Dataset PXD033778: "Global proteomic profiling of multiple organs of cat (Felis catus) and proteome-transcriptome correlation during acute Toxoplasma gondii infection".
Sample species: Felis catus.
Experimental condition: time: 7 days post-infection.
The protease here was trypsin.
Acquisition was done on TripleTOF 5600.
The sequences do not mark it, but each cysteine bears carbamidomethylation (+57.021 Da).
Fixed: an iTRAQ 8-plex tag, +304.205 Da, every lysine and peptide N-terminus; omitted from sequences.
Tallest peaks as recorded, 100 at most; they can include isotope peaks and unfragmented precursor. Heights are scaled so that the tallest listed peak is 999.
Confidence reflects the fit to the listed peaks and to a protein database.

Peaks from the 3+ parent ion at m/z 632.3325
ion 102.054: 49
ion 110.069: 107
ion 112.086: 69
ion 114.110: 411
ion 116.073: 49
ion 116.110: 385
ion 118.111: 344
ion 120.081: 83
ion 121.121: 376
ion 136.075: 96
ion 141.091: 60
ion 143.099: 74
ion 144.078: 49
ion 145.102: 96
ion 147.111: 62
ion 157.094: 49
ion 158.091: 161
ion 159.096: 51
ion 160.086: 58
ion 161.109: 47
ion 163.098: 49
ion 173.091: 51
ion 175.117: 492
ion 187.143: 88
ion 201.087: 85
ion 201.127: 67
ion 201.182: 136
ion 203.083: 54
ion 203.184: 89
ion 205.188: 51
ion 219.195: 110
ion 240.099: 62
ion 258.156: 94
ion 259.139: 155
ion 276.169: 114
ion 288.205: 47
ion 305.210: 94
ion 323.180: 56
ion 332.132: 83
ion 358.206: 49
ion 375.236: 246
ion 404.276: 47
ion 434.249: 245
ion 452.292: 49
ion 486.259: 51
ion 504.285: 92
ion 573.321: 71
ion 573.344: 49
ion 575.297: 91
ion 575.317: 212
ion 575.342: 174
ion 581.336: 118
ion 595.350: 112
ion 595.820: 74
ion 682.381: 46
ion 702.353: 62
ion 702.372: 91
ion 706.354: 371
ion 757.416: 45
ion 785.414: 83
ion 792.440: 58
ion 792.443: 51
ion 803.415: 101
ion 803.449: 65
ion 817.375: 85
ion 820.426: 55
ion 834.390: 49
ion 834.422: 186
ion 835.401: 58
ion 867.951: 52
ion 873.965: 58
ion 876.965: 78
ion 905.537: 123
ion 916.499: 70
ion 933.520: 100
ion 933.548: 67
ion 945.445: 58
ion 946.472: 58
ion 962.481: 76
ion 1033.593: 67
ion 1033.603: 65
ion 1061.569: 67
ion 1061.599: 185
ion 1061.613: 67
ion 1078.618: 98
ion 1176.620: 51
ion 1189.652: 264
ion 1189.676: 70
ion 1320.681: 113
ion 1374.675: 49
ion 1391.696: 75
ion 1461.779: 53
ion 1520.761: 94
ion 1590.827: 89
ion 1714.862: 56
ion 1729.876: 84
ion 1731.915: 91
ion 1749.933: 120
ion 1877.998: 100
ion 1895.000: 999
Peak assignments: y1 +R (175.117), y2 +T (276.169), y3 +V (375.236), y4 +E (504.285), y5 +A (575.317), y6 +M (706.354), y7 +Q (834.422), y8 +Q (962.481), y10 +TL (1176.620), y12 +RE (1461.779), b1 +E (434.249), b5 (933.520), b6 +Q (1061.599), b7 +Q (1189.652), b8 +M (1320.681), b10 +AE (1520.761), y1-NH3 (158.091), y2-H2O (258.156), y2-NH3 (259.139), y3-NH3 (358.206), y4-H2O (486.259), y7-NH3 (817.375), y8-NH3 (945.445), b2-NH3 (573.321), b3-NH3 (702.372), b4-NH3 (803.415), b5-NH3 (916.499), b9-NH3 (1374.675), a5 (905.537), a6 (1033.593), parent (1895.000), imm E (102.054), imm R-NH3 (112.086), reporter ion (114.110), reporter ion (116.110), reporter ion (118.111), reporter ion (121.121), y1-NH3 isotope (159.096)
Proposed peptides: {"ERETLQQMAEVTR": "99%"}
Formula: C71[13C]7H135N24[15N]O27S
Mass error: -6.8 ppm
Matched intensity: 60%
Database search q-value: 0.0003
Protein match: Glucosidase 2 subunit beta (PRKCSH, A0ABI7ZR54)
Neutral mass: 1893.976 Da